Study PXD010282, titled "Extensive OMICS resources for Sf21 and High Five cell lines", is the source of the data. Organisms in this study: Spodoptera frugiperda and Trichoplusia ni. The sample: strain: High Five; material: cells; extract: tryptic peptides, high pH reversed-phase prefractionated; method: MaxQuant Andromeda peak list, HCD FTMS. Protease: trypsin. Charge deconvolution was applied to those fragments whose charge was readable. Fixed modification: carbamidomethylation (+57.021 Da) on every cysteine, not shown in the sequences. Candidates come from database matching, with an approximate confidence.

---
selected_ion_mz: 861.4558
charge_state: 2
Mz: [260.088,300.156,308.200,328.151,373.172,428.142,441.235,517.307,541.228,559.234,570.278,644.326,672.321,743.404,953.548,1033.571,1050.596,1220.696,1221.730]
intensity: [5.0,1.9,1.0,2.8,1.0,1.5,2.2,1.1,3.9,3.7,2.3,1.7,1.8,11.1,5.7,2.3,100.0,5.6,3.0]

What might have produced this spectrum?
SGDLEGLPPIPETAIGR
Match confidence: very likely
Alternative assignments: SGDLEGLPPIPETALGR (long shot)

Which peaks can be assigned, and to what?
1050.60: y_10, 743.40: y_7, 953.55: y_9, 1220.70: y_12, 260.09: b_3, 541.23: b_6-H2O, 559.23: b_6, 328.15: internal PET, 1033.57: y_10-NH3, 441.24: internal IPET, 300.16: internal LEG, 672.32: b_7, 644.33: a_7, 517.31: y_5, 373.17: b_4

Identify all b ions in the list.
b3, b4, b6 and b7.

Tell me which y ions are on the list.
y5, y7, y9, y10 and y12.

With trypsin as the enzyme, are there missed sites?
None.